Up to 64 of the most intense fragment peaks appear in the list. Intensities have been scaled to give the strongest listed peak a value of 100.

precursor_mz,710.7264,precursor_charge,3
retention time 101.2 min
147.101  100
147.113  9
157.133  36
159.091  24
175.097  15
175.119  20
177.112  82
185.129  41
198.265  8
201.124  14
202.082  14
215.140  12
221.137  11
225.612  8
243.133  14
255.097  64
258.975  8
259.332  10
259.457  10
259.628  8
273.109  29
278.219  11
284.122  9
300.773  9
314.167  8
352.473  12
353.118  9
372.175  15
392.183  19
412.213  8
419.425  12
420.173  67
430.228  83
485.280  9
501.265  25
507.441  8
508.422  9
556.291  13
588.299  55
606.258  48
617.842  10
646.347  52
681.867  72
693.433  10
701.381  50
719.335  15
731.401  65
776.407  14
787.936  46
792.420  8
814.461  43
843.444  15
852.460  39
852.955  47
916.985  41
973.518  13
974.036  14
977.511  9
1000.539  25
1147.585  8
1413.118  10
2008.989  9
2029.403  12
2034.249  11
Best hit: LALEELVAGGPEAFAAFLRR
Confidence in the match: 90%
Alternatives: none
Error: -2.8 ppm; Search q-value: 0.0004; From protein: Protein FAM83D (FAM83D, Q9H4H8); Location: 34-53; Order taken from the database: L1-A2, G10-R19
Labelled peaks:
147.101  100 "n/a"
147.113  9 "n/a"
157.133  36 "a2"
159.091  24 "n/a"
175.097  15 "n/a"
175.119  20 "y1"
177.112  82 "n/a"
185.129  41 "b2"
198.265  8 "n/a"
201.124  14 "n/a"
202.082  14 "n/a"
215.140  12 "n/a"
221.137  11 "n/a"
225.612  8 "n/a"
243.133  14 "n/a"
255.097  64 "n/a"
258.975  8 "n/a"
259.332  10 "n/a"
259.457  10 "n/a"
259.628  8 "n/a"
273.109  29 "n/a"
278.219  11 "n/a"
284.122  9 "GPE internal"
300.773  9 "n/a"
314.167  8 "n/a"
352.473  12 "n/a"
353.118  9 "n/a"
372.175  15 "LEE internal"
392.183  19 "n/a"
412.213  8 "n/a"
419.425  12 "n/a"
420.173  67 "n/a"
430.228  83 "n/a"
485.280  9 "n/a"
501.265  25 "n/a"
507.441  8 "n/a"
508.422  9 "n/a"
556.291  13 "b5"
588.299  55 "n/a"
606.258  48 "n/a"
617.842  10 "y11(2+)"
646.347  52 "y12(2+)"
681.867  72 "y13(2+)"
693.433  10 "n/a"
701.381  50 "n/a"
719.335  15 "n/a"
731.401  65 "y14(2+)"
776.407  14 "n/a"
787.936  46 "y15(2+)"
792.420  8 "n/a"
814.461  43 "n/a"
843.444  15 "y16-H2O(2+)"
852.460  39 "y16(2+)"
852.955  47 "y16(2+) M+1"
916.985  41 "y17(2+)"
973.518  13 "y18(2+)"
974.036  14 "n/a"
977.511  9 "n/a"
1000.539  25 "y19-NH3(2+)"
1147.585  8 "n/a"
1413.118  10 "n/a"
2008.989  9 "n/a"
2029.403  12 "n/a"
2034.249  11 "n/a"

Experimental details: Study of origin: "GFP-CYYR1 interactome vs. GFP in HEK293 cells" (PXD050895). Species: Homo sapiens. Recorded for this sample: strain: HEK293; material: cell lysate; extract: GFP-Trap affinity pull-down. Digestion was done with trypsin. Instrument: Q Exactive HF-X; fragmentation: HCD.